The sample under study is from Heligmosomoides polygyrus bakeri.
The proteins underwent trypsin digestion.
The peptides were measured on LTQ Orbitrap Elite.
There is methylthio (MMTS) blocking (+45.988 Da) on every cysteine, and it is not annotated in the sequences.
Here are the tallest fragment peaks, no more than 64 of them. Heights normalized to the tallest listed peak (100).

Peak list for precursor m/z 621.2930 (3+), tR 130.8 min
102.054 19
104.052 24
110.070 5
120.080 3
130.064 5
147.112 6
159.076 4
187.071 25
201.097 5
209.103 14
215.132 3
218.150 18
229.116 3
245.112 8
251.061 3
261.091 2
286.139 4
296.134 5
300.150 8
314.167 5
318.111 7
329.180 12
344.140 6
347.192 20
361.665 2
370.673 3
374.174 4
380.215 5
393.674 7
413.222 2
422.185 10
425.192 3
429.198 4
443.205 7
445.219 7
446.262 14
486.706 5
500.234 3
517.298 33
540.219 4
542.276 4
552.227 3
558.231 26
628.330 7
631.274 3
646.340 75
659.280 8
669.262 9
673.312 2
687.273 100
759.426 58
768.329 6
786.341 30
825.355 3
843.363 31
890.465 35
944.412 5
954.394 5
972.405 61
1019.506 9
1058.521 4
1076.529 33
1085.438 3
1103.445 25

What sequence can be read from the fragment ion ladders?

Converting the precursor at m/z 621.2930 (3+) to neutral mass gives 1860.857 Da.

y ions: C-terminus first, starting mass water plus a proton (19.018):
y1 147.112: +128.094 = K
y2 218.150: +71.038 = A
y3 347.192: +129.042 = E
y4 446.262: +99.070 = V
y5 517.298: +71.036 = A
y6 646.340: +129.042 = E
y7 759.426: +113.086 = L/I
y8 890.465: +131.039 = M
y9 1019.506: +129.041 = E
y10 1076.529: +57.023 = G
Intact peptide (MH+) less the final y ion: 785.34 = an unresolved gap

b series from the N-terminal end, starting value H+ (1.007):
b2 209.103: +208.096 = tentatively A + H, order unknown
b3 296.134: +87.031 = S
b4 443.205: +147.071 = F
b5 558.231: +115.026 = D
b6 687.273: +129.042 = E
b7 786.341: +99.068 = V
b8 843.363: +57.022 = G
b9 972.405: +129.042 = E
b10 1103.445: +131.040 = M

Together the steps give [gap 208.096]SFDEVGEMLEAVEAK, with each open stretch written as its mass. I and L are not distinguished.

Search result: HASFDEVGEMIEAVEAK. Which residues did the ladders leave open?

- HA: calculated 208.096, observed 208.096
Whole peptide: calculated 1860.856 Da, measured 1860.857.

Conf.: confident, 99%
Labelled peaks:
- imm. E, 102.054
- imm. M, 104.052
- imm. H, 110.070
- imm. F, 120.080
- y(1)+, 147.112
- internal-AS, 159.076
- internal-GE, 187.071
- b(2)+, 209.103
- y(2)+, 218.150
- internal-EV, 229.116
- internal-EM, 261.091
- internal-EVG, 286.139
- b(3)+, 296.134
- internal-GEM, 318.111
- y(3)-H2O+, 329.180
- b(6)++, 344.140
- y(3)+, 347.192
- internal-EMI, 374.174
- y(7)++, 380.215
- b(7)++, 393.674
- b(8)++, 422.185
- b(4)-H2O+, 425.192
- internal-EAVE, 429.198
- b(4)+, 443.205
- y(4)+, 446.262
- b(9)++, 486.706
- y(5)+, 517.298
- b(5)-H2O+, 540.219
- b(10)++, 552.227
- b(5)+, 558.231
- y(6)-H2O+, 628.330
- y(6)+, 646.340
- a(6)+, 659.280
- b(6)-H2O+, 669.262
- b(6)+, 687.273
- y(7)+, 759.426
- b(7)-H2O+, 768.329
- b(7)+, 786.341
- b(8)-H2O+, 825.355
- b(8)+, 843.363
- y(8)+, 890.465
- a(9)+, 944.412
- b(9)-H2O+, 954.394
- b(9)+, 972.405
- y(9)+, 1019.506
- y(10)-H2O+, 1058.521
- y(10)+, 1076.529
- b(10)-H2O+, 1085.438
- b(10)+, 1103.445